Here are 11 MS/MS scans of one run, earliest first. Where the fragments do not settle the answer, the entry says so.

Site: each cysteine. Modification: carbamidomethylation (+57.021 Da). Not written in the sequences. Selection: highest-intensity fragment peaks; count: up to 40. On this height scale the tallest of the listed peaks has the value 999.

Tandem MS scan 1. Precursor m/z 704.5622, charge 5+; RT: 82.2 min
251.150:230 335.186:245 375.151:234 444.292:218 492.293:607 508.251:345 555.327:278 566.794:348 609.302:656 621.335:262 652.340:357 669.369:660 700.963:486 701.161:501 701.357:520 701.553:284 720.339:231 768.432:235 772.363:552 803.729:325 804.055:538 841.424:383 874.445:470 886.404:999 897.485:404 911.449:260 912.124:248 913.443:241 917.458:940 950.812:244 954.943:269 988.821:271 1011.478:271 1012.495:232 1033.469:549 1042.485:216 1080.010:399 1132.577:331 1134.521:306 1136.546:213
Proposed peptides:
* KANLQNVEVIHIHIEGNAEHTKEEYEGIFR via the M+1 peak (confidence 0.99)
Annotation:
492.293: y4
621.335: y5
913.443: y7
1042.485: y8
954.943: y16(2+)
1011.478: y17(2+)
1080.010: y18(2+)
720.339: y18(3+)
1136.546: y19(2+)
803.729: y20(3+)
841.424: y21(3+)
874.445: y22(3+)
917.458: y23(3+)
555.327: b5
669.369: b6
335.186: b6(2+)
768.432: b7
897.485: b8
912.124: b24(3+)
652.340: b6-17
700.963: p-17(5+)
251.150: internal IH
701.161: p-17(5+) isotope
701.357: p-17(5+) 2nd isotope
701.553: p-17(5+) 3rd isotope

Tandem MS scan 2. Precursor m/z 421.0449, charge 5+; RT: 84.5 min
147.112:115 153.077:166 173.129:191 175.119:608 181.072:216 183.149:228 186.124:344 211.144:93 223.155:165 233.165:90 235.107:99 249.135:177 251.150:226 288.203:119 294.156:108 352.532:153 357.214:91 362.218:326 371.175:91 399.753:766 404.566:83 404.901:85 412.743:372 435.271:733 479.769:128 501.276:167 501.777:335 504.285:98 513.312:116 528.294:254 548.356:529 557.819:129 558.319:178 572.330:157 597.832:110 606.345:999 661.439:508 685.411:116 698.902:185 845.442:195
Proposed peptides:
* KLDFSLGKPLCLHFLRR via the M+1 peak (confidence 0.90)
Annotation:
175.119: y1
501.276: y7(2+)
557.819: y8(2+)
606.345: y9(2+)
404.566: y9(3+)
698.902: y11(2+)
357.214: b3
504.285: b4
597.832: y9-17(2+)
371.175: internal PLC
404.901: y9(3+) isotope
501.777: y7(2+) isotope
558.319: y8(2+) isotope

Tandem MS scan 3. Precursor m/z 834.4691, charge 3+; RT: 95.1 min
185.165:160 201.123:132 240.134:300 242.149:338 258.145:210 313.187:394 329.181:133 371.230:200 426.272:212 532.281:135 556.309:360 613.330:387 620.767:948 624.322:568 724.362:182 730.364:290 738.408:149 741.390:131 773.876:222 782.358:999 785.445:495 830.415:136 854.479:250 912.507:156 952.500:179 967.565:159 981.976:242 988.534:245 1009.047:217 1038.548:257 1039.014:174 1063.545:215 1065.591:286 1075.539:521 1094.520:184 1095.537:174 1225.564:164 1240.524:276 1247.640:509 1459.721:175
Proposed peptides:
* GTVIIIANHGDRIDIPAGAILENK via the M+1 peak (confidence 0.90)
Annotation:
912.507: y9
952.500: y18(2+)
1009.047: y19(2+)
1065.591: y20(2+)
258.145: b3
371.230: b4
738.408: b14(2+)
240.134: b3-18

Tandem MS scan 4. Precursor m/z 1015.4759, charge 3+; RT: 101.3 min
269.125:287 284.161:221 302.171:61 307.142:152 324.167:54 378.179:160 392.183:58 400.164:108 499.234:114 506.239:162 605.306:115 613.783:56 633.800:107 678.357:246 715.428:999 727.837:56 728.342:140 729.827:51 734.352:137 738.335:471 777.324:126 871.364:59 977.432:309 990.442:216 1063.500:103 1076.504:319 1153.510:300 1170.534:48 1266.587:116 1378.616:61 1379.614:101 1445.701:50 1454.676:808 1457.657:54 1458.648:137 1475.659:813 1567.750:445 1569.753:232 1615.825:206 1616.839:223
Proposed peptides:
* TSIYGRPGACYLDIPGNMVNEEVQACK via the M+2 peak (confidence 0.99)
Annotation:
307.142: y2
378.179: y3
506.239: y4
605.306: y5
734.352: y6
977.432: y8
1076.504: y9
1378.616: y12
1475.659: y13
738.335: y13(2+)
302.171: b3
678.357: b6
1063.500: b10
613.783: b11(2+)
1454.676: b13
727.837: b13(2+)
1567.750: b14
1457.657: y13-18
1458.648: y13-17
729.827: y13-17(2+)
284.161: b3-18
269.125: internal PGN
392.183: internal YLD
400.164: internal PGNM
499.234: internal PGNMV
728.342: b13(2+) isotope
1379.614: y12 isotope

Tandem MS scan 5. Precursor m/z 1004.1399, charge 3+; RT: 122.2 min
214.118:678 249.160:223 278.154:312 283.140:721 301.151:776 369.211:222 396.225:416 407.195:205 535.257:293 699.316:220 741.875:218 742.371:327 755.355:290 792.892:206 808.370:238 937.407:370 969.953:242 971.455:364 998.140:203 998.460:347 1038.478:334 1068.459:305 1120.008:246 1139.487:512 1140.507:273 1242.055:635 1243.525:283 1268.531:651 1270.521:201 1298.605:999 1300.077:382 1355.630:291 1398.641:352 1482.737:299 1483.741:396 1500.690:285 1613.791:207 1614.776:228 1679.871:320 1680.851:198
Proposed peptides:
* VNSIIDEYHNISDLKEAMECIQEMK via the M+1 peak (confidence 0.99)
Annotation:
278.154: y2
407.195: y3
535.257: y4
808.370: y6
937.407: y7
1068.459: y8
1139.487: y9
1268.531: y10
755.355: y12(2+)
969.953: y16(2+)
1038.478: y17(2+)
1120.008: y18(2+)
1242.055: y20(2+)
1298.605: y21(2+)
1398.641: y23(2+)
214.118: b2
301.151: b3
1500.690: b13
1613.791: b14
283.140: b3-18
396.225: b4-18
998.140: p-17(3+)

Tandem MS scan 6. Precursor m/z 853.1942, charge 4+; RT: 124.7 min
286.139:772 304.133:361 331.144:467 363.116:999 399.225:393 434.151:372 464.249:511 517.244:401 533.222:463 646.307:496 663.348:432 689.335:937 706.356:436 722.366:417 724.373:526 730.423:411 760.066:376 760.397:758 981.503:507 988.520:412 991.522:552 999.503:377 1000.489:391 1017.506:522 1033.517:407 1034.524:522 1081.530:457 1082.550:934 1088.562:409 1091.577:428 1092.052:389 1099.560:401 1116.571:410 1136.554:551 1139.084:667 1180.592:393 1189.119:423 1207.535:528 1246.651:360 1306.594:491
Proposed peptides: none found

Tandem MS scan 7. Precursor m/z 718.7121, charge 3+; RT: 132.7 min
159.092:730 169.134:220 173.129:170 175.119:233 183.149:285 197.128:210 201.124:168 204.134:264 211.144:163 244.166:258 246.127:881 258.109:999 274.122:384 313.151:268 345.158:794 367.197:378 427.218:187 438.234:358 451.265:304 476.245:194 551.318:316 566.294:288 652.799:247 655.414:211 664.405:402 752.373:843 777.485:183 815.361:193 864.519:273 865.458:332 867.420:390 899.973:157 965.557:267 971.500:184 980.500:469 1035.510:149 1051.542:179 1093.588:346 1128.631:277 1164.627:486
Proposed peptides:
* AADMPVTEPIYTSLILAYGK via the M+1 peak (confidence 0.99)
Annotation:
204.134: y2
367.197: y3
438.234: y4
551.318: y5
664.405: y6
777.485: y7
864.519: y8
965.557: y9
1128.631: y10
258.109: b3
815.361: b8
427.218: internal PVTE

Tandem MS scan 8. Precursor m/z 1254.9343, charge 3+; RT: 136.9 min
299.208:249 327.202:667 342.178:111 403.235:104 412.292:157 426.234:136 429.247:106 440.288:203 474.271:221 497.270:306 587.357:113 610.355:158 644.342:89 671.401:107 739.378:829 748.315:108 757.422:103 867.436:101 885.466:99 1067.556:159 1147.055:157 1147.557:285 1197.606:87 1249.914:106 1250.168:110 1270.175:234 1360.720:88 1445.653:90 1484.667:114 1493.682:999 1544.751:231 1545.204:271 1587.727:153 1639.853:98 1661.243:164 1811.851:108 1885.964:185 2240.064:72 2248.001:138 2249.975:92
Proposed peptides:
* LAAAIFSTPPSSTYDEALNHFEMAESLQPNFFSK via the M+2 peak (confidence 0.60)
Annotation:
739.378: y6
867.436: y7
1067.556: y9
1811.851: y15
1493.682: y26(2+)
1587.727: y28(2+)
1661.243: y29(2+)
327.202: b4
440.288: b5
587.357: b6
1484.667: y26-18(2+)
757.422: b8-18
299.208: a4
412.292: a5
403.235: internal AAIF
426.234: internal SLQP

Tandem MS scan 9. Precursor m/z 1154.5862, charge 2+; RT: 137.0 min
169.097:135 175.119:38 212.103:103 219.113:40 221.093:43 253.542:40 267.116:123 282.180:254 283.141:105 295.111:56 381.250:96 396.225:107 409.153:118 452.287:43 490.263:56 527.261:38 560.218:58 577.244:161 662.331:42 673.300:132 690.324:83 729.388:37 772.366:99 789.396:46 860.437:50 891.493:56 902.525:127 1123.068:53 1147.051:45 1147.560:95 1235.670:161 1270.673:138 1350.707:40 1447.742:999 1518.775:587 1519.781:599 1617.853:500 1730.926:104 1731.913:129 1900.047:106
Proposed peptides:
* YMNPAIVAPDAFDIVSISVER via the M+1 peak (confidence 0.99)
Annotation:
175.119: y1
490.263: y4
902.525: y8
1235.670: y11
1350.707: y12
1447.742: y13
1518.775: y14
1617.853: y15
1730.926: y16
295.111: b2
409.153: b3
577.244: b5
690.324: b6
789.396: b7
860.437: b8
560.218: b5-17
673.300: b6-17
772.366: b7-17
267.116: a2
662.331: a6
169.097: internal PA
212.103: internal NP
219.113: internal AF
282.180: internal PAI
283.141: internal NPA
381.250: internal PAIV
396.225: internal NPAI
452.287: internal PAIVA
1519.781: y14 isotope

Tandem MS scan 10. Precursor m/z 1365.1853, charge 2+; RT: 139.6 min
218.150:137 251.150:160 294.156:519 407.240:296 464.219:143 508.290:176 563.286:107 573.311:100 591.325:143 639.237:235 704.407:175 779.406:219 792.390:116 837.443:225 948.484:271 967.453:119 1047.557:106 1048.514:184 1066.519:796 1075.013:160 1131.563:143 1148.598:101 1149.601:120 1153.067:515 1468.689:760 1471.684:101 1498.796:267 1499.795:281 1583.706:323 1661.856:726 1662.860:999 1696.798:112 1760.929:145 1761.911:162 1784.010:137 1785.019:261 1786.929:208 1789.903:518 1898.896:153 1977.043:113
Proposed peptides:
* FFDNDISKVPTMALTVGVQTVMDAK via the M+2 peak (confidence 0.90)
Annotation:
218.150: y2
464.219: y4
563.286: y5
792.390: y7
948.484: y9
1047.557: y10
1148.598: y11
1661.856: y16
1760.929: y17
639.237: b5
967.453: b8
1066.519: b9
1131.563: y11-17
1048.514: b9-18
1761.911: b16-18
1149.601: y11 isotope
1662.860: y16 isotope

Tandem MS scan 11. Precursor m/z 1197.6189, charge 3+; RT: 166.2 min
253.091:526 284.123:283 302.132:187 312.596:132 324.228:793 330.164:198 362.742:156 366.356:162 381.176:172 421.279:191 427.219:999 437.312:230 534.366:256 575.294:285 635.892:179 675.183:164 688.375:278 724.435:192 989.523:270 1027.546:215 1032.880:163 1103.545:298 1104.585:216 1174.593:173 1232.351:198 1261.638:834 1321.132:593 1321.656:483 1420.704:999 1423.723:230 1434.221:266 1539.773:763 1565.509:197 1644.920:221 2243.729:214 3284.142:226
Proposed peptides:
* DSVPLPILIGSGVTLSNMEQYLSANGMIIGSHFK via the M+2 peak (confidence 0.90)
Annotation:
575.294: y5
688.375: y6
989.523: y9
1103.545: y10
1174.593: y11
1261.638: y12
1321.132: y25(2+)
1434.221: y27(2+)
302.132: b3
284.123: b3-18
381.176: b4-18
324.228: internal LPI
421.279: internal PLPI
437.312: internal LPIL
534.366: internal PLPIL

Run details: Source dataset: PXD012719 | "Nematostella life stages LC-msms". Material from Nematostella vectensis was analysed. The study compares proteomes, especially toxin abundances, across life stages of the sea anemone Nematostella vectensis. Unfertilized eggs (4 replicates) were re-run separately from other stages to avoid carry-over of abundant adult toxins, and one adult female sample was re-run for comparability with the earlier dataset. Proteolytic enzyme: trypsin. Spectra from Q Exactive, fragmentation method HCD.